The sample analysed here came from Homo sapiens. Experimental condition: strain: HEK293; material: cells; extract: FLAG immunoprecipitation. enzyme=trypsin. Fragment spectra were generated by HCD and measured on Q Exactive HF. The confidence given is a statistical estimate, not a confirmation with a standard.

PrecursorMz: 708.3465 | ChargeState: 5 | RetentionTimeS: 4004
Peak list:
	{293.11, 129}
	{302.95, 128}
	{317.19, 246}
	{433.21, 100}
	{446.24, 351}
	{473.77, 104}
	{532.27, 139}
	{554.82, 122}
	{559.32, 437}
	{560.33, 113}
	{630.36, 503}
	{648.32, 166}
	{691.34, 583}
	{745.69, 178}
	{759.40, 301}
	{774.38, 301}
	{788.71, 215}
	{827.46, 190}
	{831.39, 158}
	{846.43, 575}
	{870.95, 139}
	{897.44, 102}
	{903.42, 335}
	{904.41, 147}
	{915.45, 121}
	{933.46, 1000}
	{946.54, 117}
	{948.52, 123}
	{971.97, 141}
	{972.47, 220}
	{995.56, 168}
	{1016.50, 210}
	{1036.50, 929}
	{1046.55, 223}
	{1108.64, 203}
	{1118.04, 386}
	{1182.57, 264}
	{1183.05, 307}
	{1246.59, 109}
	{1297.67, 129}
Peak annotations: 293.11 int EY | 317.19 y3 | 446.24 y4 | 473.77 b8(2+) | 559.32 y5 | 630.36 y6 | 648.32 b17(3+) | 691.34 b18(3+) | 745.69 b19(3+) | 759.40 y7 | 788.71 b20(3+) | 831.39 b21(3+) | 846.43 y8 | 870.95 b15(2+) | 915.45 y9-H2O | 933.46 y9 | 946.54 b8 | 971.97 b17(2+) | 972.47 b17(2+) isotope | 1036.50 b18(2+) | 1046.55 y10 | 1118.04 b19(2+) | 1182.57 b20(2+) | 1246.59 b21(2+)
Candidates, best first:
1) KKAKVDEFPLC[+57.0215]GHMVSDEYEQLSSEALEAAR, fairly confident
Mass error: +1.3 ppm | Bond coverage: 14 of 30 | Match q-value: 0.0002 | Source protein: Large ribosomal subunit protein uL16 (RPL10, P27635) | Location: 39-69 | Taxon: Homo sapiens | Precursor neutral mass: 3536.696 Da | Residues whose order the peaks leave open: K1-F8, P9-V15, S16-D17, A29-R31